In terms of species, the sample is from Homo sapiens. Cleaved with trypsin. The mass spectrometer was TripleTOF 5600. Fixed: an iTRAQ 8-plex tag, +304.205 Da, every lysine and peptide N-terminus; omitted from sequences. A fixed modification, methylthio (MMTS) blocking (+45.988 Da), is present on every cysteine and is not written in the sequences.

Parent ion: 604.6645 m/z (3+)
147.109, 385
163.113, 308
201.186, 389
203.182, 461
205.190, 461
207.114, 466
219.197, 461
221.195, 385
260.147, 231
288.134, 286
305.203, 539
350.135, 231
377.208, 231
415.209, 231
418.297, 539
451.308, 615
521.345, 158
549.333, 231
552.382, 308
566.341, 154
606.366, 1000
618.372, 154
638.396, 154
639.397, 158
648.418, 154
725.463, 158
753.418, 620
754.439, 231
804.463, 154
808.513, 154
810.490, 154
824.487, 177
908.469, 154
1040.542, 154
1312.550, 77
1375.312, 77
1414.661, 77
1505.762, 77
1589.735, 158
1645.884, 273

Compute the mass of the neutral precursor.
By the relation M = (m/z − 1.00728) × 3, M is 1810.972 Da.

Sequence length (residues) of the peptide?
Length: 11 residues.

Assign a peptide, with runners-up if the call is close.
LMGFASFDSTK (high)

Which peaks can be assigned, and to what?
350.14 -> internal-SFD, 418.30 -> b1, 521.35 -> a2, 549.33 -> b2, 606.37 -> b3, 639.40 -> y3, 753.42 -> b4, 754.44 -> y4, 1040.54 -> b7-H2O

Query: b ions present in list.
b1, b2, b3 and b4.

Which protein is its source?
U4/U6.U5 small nuclear ribonucleoprotein 27 kDa protein (SNRNP27, Q8WVK2), residues 106 to 116.

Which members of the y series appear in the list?
y3 and y4.